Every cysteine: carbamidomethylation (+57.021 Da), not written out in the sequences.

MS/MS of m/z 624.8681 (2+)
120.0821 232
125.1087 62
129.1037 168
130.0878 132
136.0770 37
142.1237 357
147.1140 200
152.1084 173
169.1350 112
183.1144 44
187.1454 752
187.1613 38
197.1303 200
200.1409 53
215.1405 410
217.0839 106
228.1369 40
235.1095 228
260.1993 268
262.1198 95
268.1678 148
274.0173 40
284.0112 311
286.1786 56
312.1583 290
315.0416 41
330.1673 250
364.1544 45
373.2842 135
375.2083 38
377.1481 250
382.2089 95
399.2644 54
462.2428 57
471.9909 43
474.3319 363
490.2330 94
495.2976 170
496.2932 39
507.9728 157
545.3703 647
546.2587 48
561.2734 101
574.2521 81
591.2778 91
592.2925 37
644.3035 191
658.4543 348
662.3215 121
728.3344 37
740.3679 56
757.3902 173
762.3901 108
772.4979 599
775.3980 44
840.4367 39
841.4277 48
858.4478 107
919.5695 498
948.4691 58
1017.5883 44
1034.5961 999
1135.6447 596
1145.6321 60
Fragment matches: 1034.5961 = y(9), 187.1454 = a(2), 545.3703 = y(5), 772.4979 = y(7), 1135.6447 = y(10), 919.5695 = y(8), 215.1405 = b(2), 474.3319 = y(4), 658.4543 = y(6), 312.1583 = b(3)-H2O, 260.1993 = y(2), 330.1673 = b(3), 377.1481 = internal-DFN, 120.0821 = imm F, 197.1303 = b(2)-H2O, 147.1140 = y(1), 757.3902 = b(7)-H2O, 129.1037 = y(1)-H2O, 268.1678 = internal-IAT-H2O, 373.2842 = y(3), 130.0878 = y(1)-NH3, 858.4478 = b(8)-H2O, 217.0839 = internal-TD, 262.1198 = internal-FN, 490.2330 = internal-DFNI, 591.2778 = b(5), 574.2521 = b(5)-NH3, 286.1786 = internal-IAT, 399.2644 = internal-IATI, 200.1409 = internal-NI-CO, 364.1544 = internal-TDF, 775.3980 = b(7), 228.1369 = internal-NI, 375.2083 = internal-FNI
Best match: LTDFNIATIIK
Posterior probability: 99%
PTMs: none | Formula: C58H97N13O17 | Precursor error: +7.3 ppm | Bonds covered: 10 of 10 | Order taken from the database: none

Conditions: The origin of the sample is Homo sapiens. Fragmentation was carried out by HCD.